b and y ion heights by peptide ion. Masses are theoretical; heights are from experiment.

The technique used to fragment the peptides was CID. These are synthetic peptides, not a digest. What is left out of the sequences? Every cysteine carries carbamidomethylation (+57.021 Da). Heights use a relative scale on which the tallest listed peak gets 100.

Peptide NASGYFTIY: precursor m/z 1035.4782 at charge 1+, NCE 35
921.435;1 (y8)
854.404;100 (b8)
850.398;3 (y7)
763.366;1 (y6)
741.320;15 (b7)
706.345;17 (y5)
640.273;9 (b6)
543.281;4 (y4)
493.204;4 (b5)
396.213;1 (y3)
330.141;1 (b4)
295.165;1 (y2)

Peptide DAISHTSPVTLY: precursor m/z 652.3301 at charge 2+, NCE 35
1122.579;22 (b11)
1117.589;1 (y10)
1009.495;64 (b10)
1004.505;6 (y9)
917.473;1 (y8)
908.447;75 (b9)
809.379;8 (b8)
780.414;3 (y7)
712.326;38 (b7)
679.366;2 (y6)
625.294;5 (b6)
594.817;3 (y11++)
592.334;35 (y5)
561.793;100 (b11++)
559.298;6 (y10++)
524.246;2 (b5)
505.251;44 (b10++)
502.756;1 (y9++)
459.240;2 (y8++)
454.727;2 (b9++)
405.193;1 (b8++)
396.213;17 (y3)
387.187;1 (b4)
356.667;1 (b7++)
313.151;1 (b6++)
300.155;2 (b3)
295.165;21 (y2)
187.071;3 (b2)
182.081;1 (y1)

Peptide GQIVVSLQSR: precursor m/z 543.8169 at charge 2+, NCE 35
1029.605;1 (y9)
912.515;4 (b9)
901.547;43 (y8)
825.483;52 (b8)
788.462;88 (y7)
697.424;51 (b7)
689.394;96 (y6)
590.326;100 (y5)
584.340;56 (b6)
515.306;12 (y9++)
503.294;85 (y4)
497.308;81 (b5)
451.277;23 (y8++)
398.240;47 (b4)
390.210;69 (y3)
345.201;8 (y6++)
299.171;40 (b3)
262.151;27 (y2)
186.087;26 (b2)
175.119;6 (y1)

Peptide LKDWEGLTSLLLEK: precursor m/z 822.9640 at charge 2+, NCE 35
1531.837;1 (y13)
1498.815;15 (b13)
1403.742;79 (y12)
1369.773;16 (b12)
1288.715;39 (y11)
1256.688;16 (b11)
1143.604;10 (b10)
1102.635;51 (y10)
1030.520;5 (b9)
973.593;100 (y9)
943.488;12 (b8)
916.571;13 (y8)
842.441;17 (b7)
803.487;47 (y7)
766.422;34 (y13++)
749.911;6 (b13++)
729.357;7 (b6)
702.440;27 (y6)
702.374;27 (y12++)
685.390;4 (b12++)
672.335;30 (b5)
615.408;7 (y5)
572.306;3 (b10++)
543.293;11 (b4)
515.764;4 (b9++)
502.324;12 (y4)
487.300;1 (y9++)
472.248;8 (b8++)
402.247;2 (y7++)
389.239;11 (y3)
357.213;11 (b3)
276.155;4 (y2)
242.186;6 (b2)

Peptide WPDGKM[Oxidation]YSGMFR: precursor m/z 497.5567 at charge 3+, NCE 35
1169.475;1 (b10)
907.380;4 (y7)
894.381;1 (b7)
760.345;5 (y6)
731.318;1 (b6)
652.792;100 (y11++)
604.265;29 (y10++)
597.281;11 (y5)
585.241;5 (b10++)
584.283;5 (b5)
546.752;39 (y9++)
519.721;1 (b9++)
518.241;2 (y8++)
510.249;29 (y4)
491.210;29 (b8++)
456.188;2 (b4)
454.194;9 (y7++)
453.228;7 (y3)
447.694;2 (b7++)
399.166;2 (b3)
380.676;5 (y6++)
366.163;2 (b6++)
322.187;7 (y2)
299.144;2 (y5++)
284.139;3 (b2)
255.628;1 (y4++)
227.118;1 (y3++)
175.119;4 (y1)
161.597;1 (y2++)

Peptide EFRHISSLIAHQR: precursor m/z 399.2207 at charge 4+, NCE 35
970.510;1 (b8)
911.506;1 (y8)
824.474;1 (y7)
770.394;1 (b6)
737.442;2 (y6)
710.378;1 (b12++)
683.362;4 (b5)
659.379;3 (y11++)
624.358;14 (y5)
581.328;3 (y10++)
570.278;38 (b4)
542.301;11 (b9++)
512.799;27 (y9++)
511.274;36 (y4)
485.759;15 (b8++)
473.921;9 (b12+++)
456.257;100 (y8++)
440.236;39 (y3)
439.921;39 (y11+++)
433.219;11 (b3)
431.235;15 (b11+++)
429.217;5 (b7++)
412.741;23 (y7++)
387.888;21 (y10+++)
385.549;24 (b10+++)
369.224;18 (y6++)
361.870;37 (b9+++)
342.201;37 (y9+++)
342.185;37 (b5++)
324.175;8 (b8+++)
312.682;11 (y5++)
304.507;14 (y8+++)
303.178;33 (y2)
286.480;14 (b7+++)
285.643;12 (b4++)
275.496;4 (y7+++)
257.470;2 (b6+++)
256.140;13 (y4++)
246.485;2 (y6+++)
228.459;5 (b5+++)
220.622;27 (y3++)
217.113;3 (b3++)
175.119;25 (y1)
171.096;10 (y4+++)
152.092;1 (y2++)
147.417;10 (y3+++)

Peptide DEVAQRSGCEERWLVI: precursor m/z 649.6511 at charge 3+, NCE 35
1532.764;1 (y12)
1417.612;1 (b12)
1261.511;1 (b11)
1248.604;1 (y10)
1161.572;1 (y9)
1132.469;1 (b10)
1104.551;1 (y8)
1003.426;1 (b9)
944.520;1 (y7)
916.460;1 (y15++)
908.426;100 (b15++)
858.892;64 (b14++)
851.938;11 (y14++)
843.396;1 (b8)
815.477;2 (y6)
802.404;17 (y13++)
802.350;17 (b13++)
786.374;5 (b7)
766.886;3 (y12++)
709.310;5 (b12++)
702.856;2 (y11++)
699.342;1 (b6)
686.435;1 (y5)
631.259;7 (b11++)
581.290;1 (y9++)
566.738;2 (b10++)
552.779;1 (y8++)
543.241;1 (b5)
530.334;2 (y4)
502.217;1 (b9++)
472.764;1 (y7++)
422.201;1 (b8++)
415.182;1 (b4)
408.242;1 (y6++)
350.175;1 (b6++)
344.254;3 (y3)
344.145;3 (b3)
245.077;3 (b2)
231.170;4 (y2)

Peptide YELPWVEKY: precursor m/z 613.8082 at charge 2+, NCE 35
1063.546;2 (y8)
1045.535;10 (b8)
934.503;55 (y7)
917.440;15 (b7)
821.419;100 (y6)
788.398;10 (b6)
724.366;3 (y5)
689.329;5 (b5)
538.287;8 (y4)
532.277;2 (y8++)
523.271;14 (b8++)
467.755;13 (y7++)
439.219;8 (y3)
411.213;2 (y6++)
406.197;24 (b3)
362.687;1 (y5++)
310.176;9 (y2)
293.113;65 (b2)
182.081;3 (y1)